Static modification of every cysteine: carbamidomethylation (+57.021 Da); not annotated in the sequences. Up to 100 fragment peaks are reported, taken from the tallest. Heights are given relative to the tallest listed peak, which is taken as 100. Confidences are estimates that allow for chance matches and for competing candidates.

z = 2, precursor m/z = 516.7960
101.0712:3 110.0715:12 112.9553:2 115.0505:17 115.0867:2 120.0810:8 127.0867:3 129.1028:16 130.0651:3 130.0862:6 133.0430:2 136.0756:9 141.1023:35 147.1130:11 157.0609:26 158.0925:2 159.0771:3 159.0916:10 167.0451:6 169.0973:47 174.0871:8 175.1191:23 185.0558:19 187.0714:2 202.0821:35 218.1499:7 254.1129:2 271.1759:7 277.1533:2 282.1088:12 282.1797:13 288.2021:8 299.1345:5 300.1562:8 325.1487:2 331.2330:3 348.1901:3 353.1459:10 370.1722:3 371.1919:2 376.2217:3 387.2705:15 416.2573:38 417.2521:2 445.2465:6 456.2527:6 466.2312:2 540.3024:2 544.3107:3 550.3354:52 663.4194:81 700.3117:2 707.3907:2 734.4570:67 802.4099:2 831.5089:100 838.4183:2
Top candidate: SNPALYVLR
Confidence: 0.99
Molecular formula: C47H77N13O13
Calculated monoisotopic mass: 1031.5764 Da
Intensity explained: 78%
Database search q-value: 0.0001
Neutral mass: 1031.577 Da
Order taken from the database: S1-N2
Peak assignments: 136.08 imm(Y) | 141.10 internal-PA-CO | 158.09 y1-NH3 | 169.10 internal-PA | 174.09 a2 | 175.12 y1 | 185.06 b2-NH3 | 202.08 b2 | 271.18 y2-NH3 | 277.15 internal-LY | 282.11 b3-NH3 | 282.18 internal-PAL | 288.20 y2 | 299.13 b3 | 348.19 internal-ALY | 353.15 b4-NH3 | 370.17 b4 | 376.22 internal-LYV | 387.27 y3 | 416.26 y7^2 | 445.25 internal-PALY | 466.23 b5-NH3 | 544.31 internal-PALYV | 550.34 y4 | 663.42 y5 | 734.46 y6 | 831.51 y7

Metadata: The protease here was trypsin. The mass spectrometer was Q Exactive.